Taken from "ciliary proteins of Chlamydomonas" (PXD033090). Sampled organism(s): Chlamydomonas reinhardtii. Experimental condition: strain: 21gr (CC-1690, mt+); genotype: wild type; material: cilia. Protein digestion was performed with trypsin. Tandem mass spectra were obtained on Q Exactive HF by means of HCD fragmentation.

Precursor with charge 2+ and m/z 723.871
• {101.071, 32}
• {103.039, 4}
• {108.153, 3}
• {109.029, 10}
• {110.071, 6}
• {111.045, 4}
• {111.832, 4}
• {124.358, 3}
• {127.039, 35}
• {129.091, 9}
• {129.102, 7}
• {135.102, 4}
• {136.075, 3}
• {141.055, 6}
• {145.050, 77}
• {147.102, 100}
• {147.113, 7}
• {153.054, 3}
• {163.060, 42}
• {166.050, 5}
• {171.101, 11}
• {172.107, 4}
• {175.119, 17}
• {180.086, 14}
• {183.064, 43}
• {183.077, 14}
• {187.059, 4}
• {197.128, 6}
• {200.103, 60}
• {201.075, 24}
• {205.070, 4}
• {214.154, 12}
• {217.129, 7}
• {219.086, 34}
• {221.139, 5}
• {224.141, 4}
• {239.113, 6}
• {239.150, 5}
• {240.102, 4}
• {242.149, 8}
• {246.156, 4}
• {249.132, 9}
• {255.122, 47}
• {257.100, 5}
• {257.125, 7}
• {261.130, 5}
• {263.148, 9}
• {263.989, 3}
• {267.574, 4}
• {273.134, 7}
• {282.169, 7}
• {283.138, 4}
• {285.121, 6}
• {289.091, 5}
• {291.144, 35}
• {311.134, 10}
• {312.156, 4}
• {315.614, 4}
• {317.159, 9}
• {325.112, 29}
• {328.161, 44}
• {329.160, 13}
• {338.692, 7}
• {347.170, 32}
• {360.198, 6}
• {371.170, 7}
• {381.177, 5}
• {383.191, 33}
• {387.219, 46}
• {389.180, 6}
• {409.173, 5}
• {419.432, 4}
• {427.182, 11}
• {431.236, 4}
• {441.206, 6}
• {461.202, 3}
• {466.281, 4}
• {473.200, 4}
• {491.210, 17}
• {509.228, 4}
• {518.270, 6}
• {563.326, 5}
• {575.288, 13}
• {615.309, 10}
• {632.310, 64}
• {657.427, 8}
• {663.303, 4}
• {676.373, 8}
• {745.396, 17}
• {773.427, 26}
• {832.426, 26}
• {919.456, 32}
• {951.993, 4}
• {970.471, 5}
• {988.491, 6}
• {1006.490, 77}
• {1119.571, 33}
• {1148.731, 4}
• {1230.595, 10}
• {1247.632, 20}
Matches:
#1 AQQLSSSLGGSAGGAR	0.99
Chemical formula: C57H99N21O23
Theoretical neutral mass: 1445.7223 Da
Organism: Chlamydomonas reinhardtii
Residues whose order the peaks leave open: A1-Q2
Marked peaks:
101.07	imm(Q)
172.11	a2
175.12	y1
183.08	b2-17
200.10	b2
246.16	y2
257.13	int(AGGA)
311.13	b3-17
328.16	b3
360.20	y4
431.24	y5
518.27	y6
575.29	y7
615.31	b6
632.31	y8
745.40	y9
832.43	y10
919.46	y11
1006.49	y12
1119.57	y13
1230.60	y14-17
1247.63	y14